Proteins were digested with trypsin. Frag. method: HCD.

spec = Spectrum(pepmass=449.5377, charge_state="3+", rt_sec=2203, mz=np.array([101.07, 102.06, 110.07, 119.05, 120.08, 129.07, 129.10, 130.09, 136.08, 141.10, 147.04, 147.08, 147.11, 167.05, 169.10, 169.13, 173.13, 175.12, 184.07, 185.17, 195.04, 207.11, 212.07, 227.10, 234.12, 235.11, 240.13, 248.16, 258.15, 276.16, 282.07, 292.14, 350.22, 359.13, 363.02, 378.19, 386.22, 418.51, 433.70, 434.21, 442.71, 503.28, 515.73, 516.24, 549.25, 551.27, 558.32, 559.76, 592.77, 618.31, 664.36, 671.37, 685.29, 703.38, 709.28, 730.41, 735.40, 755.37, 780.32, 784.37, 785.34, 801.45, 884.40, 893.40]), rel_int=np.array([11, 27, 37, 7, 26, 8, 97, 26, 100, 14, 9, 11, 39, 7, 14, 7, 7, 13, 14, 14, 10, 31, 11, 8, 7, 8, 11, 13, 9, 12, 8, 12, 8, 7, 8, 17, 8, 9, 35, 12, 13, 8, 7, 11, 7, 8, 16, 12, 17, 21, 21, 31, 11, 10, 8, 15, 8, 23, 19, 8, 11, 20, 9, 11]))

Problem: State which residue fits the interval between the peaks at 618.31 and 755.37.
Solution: With a residue mass of 137.06, histidine (H) matches the gap of 137.06.

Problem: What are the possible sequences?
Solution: NNSFEHDNLEK (99%)

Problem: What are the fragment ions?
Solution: 102.06 immonium E, 110.07 immonium H, 120.08 immonium F, 129.10 y1-H2O, 130.09 y1-NH3, 147.11 y1, 212.07 b2-NH3, 258.15 y2-H2O, 276.16 y2, 378.19 y6 2+, 433.70 y7-H2O 2+, 442.71 y7 2+, 503.28 y4, 516.24 y8 2+, 559.76 y9 2+, 618.31 y5, 755.37 y6, 884.40 y7

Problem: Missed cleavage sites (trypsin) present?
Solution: None.

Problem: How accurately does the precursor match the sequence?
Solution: Since the calculated m/z is 449.5372, the error works out to +1.0 ppm.

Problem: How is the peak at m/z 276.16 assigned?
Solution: It is y2 at m/z 276.16: the last 2 residues (EK), charge 1+.